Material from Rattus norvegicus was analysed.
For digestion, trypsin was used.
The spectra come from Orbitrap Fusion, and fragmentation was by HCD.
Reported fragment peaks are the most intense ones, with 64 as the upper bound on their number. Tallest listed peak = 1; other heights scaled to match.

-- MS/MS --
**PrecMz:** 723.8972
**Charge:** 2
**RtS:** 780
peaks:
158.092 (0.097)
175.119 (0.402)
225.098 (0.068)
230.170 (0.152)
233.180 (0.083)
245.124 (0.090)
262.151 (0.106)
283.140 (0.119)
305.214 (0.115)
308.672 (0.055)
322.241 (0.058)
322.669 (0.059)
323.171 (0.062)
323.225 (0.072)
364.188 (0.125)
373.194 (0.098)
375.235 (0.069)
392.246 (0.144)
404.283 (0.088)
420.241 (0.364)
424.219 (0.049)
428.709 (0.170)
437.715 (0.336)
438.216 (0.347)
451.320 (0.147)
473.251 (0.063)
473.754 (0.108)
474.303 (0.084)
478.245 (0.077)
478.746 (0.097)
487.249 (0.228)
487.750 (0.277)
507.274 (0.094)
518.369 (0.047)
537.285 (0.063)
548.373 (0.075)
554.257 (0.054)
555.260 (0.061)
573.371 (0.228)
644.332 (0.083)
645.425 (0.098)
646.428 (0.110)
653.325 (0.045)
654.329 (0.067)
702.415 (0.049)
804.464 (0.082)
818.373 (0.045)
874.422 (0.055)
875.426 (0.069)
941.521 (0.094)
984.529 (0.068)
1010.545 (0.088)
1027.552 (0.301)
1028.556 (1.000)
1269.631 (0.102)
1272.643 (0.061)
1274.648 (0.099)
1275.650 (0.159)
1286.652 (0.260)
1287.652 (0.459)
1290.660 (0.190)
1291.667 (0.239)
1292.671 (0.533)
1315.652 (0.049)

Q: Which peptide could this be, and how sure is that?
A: (+304.21)-DSHTEVVISR [very strong, 99%]

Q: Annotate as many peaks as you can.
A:
mz,ion
175.119,y1
262.151,y2
375.235,y3
474.303,y4
573.371,y5
702.415,y6
1027.552,y9
420.241,b1
507.274,b2
644.332,b3
874.422,b5
437.715,b5++
487.249,b6++
158.092,y1-NH3
245.124,y2-NH3
428.709,b5-H2O++
478.245,b6-H2O++
392.246,a1
305.214,whole tag
438.216,b5++ iso1
487.750,b6++ iso1

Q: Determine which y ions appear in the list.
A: y1, y2, y3, y4, y5, y6 and y9.

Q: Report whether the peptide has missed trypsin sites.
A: The peptide contains none.

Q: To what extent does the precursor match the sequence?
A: The m/z should be 723.8972 in theory, so the error is 0.0 ppm.

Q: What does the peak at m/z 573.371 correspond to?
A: The peak at m/z 573.371 belongs to y5, i.e. the last 5 residues (VVISR), charge 1+.